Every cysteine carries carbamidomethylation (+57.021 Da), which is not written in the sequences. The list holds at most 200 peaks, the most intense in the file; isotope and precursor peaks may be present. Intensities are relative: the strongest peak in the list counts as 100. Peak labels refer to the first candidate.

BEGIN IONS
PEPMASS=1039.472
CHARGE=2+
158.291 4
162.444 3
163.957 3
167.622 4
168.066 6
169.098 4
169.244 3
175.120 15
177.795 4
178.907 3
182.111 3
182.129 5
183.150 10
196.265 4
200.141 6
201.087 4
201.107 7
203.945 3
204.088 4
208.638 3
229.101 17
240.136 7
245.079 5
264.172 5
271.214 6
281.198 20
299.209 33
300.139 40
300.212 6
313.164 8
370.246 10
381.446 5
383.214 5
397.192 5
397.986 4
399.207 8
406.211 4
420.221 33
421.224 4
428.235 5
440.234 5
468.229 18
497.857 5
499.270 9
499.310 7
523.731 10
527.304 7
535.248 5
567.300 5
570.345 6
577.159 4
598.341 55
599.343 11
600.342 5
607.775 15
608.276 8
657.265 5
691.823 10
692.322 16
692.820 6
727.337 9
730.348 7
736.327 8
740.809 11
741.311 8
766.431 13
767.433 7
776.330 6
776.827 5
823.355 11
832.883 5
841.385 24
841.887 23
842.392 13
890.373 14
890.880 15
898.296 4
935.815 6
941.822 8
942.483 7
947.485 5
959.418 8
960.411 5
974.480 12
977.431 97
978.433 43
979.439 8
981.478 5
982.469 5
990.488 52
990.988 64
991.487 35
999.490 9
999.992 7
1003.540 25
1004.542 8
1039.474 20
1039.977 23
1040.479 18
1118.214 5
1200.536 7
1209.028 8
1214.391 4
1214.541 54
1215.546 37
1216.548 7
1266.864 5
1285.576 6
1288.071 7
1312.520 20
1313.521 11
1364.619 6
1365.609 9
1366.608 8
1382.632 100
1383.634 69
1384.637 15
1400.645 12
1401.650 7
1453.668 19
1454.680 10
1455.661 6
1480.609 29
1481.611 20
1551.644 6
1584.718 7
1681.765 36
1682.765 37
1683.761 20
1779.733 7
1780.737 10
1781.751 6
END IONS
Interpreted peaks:
- 175.12: y1 +R
- 420.22: y4 +SSA
- 535.25: y5 +D
- 736.33: y7 +SN
- 823.36: y8 +S
- 977.43: y10 +PG
- 1312.52: y13 +PAS[+79.9663]
- 1480.61: y15 +PA
- 740.81: y15^2+
- 1551.64: y16 +A
- 776.33: y16^2+
- 1779.73: y18 +PM
- 890.37: y18^2+
- 200.14: b2 +KA
- 299.21: b3 +V
- 527.30: b5 +PM
- 598.34: b6 +A
- 766.43: b8 +PA
- 959.42: y10-H2O
- 523.73: y11-H3PO4^2+
- 1214.54: y13-H3PO4
- 607.78: y13-H3PO4^2+
- 1285.58: y14-H3PO4
- 1382.63: y15-H3PO4
- 691.82: y15-H3PO4^2+
- 1453.67: y16-H3PO4
- 727.34: y16-H3PO4^2+
- 1584.72: y17-H3PO4
- 1681.77: y18-H3PO4
- 841.39: y18-H3PO4^2+
- 182.13: b2-H2O
- 281.20: b3-H2O
- 1003.54: b11-H3PO4
- 271.21: a3
- 499.31: a5
- 570.35: a6
- 990.49: precursor-H3PO4^2+
- 1039.47: precursor^2+
- 169.10: internal AP
- 201.11: internal PM-CO
- 229.10: internal PM
- 240.14: internal APA
- 300.14: internal PMA
- 397.19: internal PMAP
- 399.21: internal AVPM
- 468.23: internal PMAPA
- 300.21: b3 isotope
- 421.22: y4 isotope
- 599.34: b6 isotope
- 600.34: b6 2nd isotope
- 608.28: y13-H3PO4^2+ isotope
- 692.32: y15-H3PO4^2+ isotope
- 692.82: y15-H3PO4^2+ 2nd isotope
- 741.31: y15^2+ isotope
- 767.43: b8 isotope
- 776.83: y16^2+ isotope
- 841.89: y18-H3PO4^2+ isotope
- 842.39: y18-H3PO4^2+ 2nd isotope
- 890.88: y18^2+ isotope
- 960.41: y10-H2O isotope
- 978.43: y10 isotope
- 979.44: y10 2nd isotope
- 990.99: precursor-H3PO4^2+ isotope
- 991.49: precursor-H3PO4^2+ 2nd isotope
- 1004.54: b11-H3PO4 isotope
- 1039.98: precursor^2+ isotope
- 1040.48: precursor^2+ 2nd isotope
- 1215.55: y13-H3PO4 isotope
- 1216.55: y13-H3PO4 2nd isotope
- 1313.52: y13 isotope
- 1383.63: y15-H3PO4 isotope
- 1384.64: y15-H3PO4 2nd isotope
- 1454.68: y16-H3PO4 isotope
- 1455.66: y16-H3PO4 2nd isotope
- 1481.61: y15 isotope
- 1682.77: y18-H3PO4 isotope
- 1683.76: y18-H3PO4 2nd isotope
- 1780.74: y18 isotope
- 1781.75: y18 2nd isotope
First choice: KAVPMAPAPAS[+79.9663]PGSSNDSSAR 99%
Modifications: phosphorylation on S11 | Chemical formula: C82H137N26O33PS | Theoretical neutral mass: 2076.9300 Da | Intensity explained: 83% | Backbone bonds with an ion: 11 of 20 | Order not fixed by the main ion series: K1-A2, P4-M5, P7-A8, P9-S11, P12-G13, S15-N16, S18-A20

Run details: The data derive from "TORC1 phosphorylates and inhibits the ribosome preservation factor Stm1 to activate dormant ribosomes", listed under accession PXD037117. Organisms in this study: Saccharomyces cerevisiae and Homo sapiens. The sample: extract: phosphopeptides (Fe(III)-IMAC enrichment). Instrument: Orbitrap Fusion Lumos.